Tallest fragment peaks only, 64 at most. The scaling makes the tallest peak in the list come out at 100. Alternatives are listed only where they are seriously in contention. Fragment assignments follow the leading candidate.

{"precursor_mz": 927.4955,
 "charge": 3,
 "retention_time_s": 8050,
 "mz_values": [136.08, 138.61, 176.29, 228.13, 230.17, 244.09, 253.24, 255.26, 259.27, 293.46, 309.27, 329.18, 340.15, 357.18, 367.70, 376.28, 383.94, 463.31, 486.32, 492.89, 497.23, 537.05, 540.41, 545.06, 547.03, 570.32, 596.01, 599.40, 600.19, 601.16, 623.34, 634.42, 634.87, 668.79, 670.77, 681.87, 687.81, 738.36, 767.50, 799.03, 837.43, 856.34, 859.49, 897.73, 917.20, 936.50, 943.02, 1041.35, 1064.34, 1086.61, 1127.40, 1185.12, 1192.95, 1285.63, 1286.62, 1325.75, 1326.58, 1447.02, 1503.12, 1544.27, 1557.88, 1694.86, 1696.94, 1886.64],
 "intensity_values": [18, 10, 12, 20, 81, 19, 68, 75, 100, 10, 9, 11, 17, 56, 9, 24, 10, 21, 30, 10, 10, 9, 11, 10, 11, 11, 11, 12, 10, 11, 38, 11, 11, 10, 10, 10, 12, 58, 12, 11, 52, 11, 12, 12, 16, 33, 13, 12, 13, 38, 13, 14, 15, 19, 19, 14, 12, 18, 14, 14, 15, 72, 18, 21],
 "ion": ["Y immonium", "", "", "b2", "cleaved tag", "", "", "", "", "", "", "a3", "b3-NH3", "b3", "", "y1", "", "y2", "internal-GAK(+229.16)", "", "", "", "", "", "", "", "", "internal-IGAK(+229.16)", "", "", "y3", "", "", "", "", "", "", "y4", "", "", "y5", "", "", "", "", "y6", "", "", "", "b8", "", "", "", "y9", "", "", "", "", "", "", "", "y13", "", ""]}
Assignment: LNEMIGAK(+229.16)PLAQGEYVVDC(+57.02)SK(+229.16) (confidence 99%)
Mods: a TMT 6/10/11-plex tag on K8, carbamidomethylation on C19 and a TMT 6/10/11-plex tag on K21
Precursor error: -0.3 ppm
Matched intensity: 43%
Cleavages seen: 10 of 20
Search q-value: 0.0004
Protein: Cathepsin D (MGAL_10B023626, A0A8B6D4C8)
Residues: 291-311
Species: Mytilus galloprovincialis
Precursor neutral mass: 2779.465 Da
Order not shown by the fragments: L1-N2, M4-K8, P9-Q12, G13-Y15

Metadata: The biological material was derived from Mytilus galloprovincialis. Experimental condition: run type: fraction series; material: gills; mixed conditions: control, solvent control (acetone) and TDCPP 10 µg/L at 7 and 28 days; extract: high pH reversed-phase peptide fraction; fraction: fraction 4. Proteins were subjected to digestion with trypsin. Acquired on LTQ Orbitrap Elite.